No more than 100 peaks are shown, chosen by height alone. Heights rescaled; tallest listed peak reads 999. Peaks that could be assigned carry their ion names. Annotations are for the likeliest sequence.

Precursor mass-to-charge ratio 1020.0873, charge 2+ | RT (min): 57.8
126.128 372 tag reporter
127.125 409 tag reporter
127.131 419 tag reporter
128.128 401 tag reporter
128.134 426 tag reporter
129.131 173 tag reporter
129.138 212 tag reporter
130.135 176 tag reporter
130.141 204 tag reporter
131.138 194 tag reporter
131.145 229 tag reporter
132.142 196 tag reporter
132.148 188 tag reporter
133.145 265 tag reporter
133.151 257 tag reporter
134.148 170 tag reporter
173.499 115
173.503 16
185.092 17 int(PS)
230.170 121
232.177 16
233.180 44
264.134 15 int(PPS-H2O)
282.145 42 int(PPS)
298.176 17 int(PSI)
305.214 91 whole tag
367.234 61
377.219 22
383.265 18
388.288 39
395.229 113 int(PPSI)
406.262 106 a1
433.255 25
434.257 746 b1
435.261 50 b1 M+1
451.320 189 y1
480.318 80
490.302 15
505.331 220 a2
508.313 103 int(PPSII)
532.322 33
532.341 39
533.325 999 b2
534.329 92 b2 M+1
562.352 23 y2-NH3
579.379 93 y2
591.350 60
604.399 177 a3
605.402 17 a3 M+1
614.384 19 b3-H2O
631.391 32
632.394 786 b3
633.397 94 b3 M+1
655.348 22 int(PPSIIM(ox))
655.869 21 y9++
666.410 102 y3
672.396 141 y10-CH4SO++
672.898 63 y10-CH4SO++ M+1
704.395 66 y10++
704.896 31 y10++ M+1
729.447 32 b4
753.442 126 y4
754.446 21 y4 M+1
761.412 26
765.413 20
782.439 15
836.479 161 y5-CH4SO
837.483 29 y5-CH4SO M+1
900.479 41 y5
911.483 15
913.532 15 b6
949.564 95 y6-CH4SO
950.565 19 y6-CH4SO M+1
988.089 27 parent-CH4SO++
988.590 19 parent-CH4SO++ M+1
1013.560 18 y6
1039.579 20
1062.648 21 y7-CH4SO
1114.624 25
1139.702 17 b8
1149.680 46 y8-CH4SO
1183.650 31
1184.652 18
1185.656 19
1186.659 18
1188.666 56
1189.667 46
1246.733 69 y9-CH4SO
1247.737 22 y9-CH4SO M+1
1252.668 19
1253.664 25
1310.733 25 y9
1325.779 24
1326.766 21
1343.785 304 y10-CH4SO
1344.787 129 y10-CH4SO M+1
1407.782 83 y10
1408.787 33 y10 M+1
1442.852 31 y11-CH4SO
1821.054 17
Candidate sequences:
#1 (tmtpro)-EVVPPSIIM(ox)SSQK(tmtpro), almost certain, 99%
Modifications: a TMTpro tag on the N-terminus, oxidation on M9 and a TMTpro tag on K13
Molecular formula: C78[13C]14H157N17[15N]4O27S
Protein match: NADH dehydrogenase [ubiquinone] 1 alpha subcomplex subunit 7 (Ndufa7, F7FE81)
Protein's organism: Rattus norvegicus
Observed mass: 2038.160 Da

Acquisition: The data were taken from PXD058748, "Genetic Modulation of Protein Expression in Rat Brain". Sample species: Rattus norvegicus. Sample details: material: whole brain. The proteins underwent trypsin digestion. For these measurements the instrument was Orbitrap Fusion and fragmentation was done by HCD.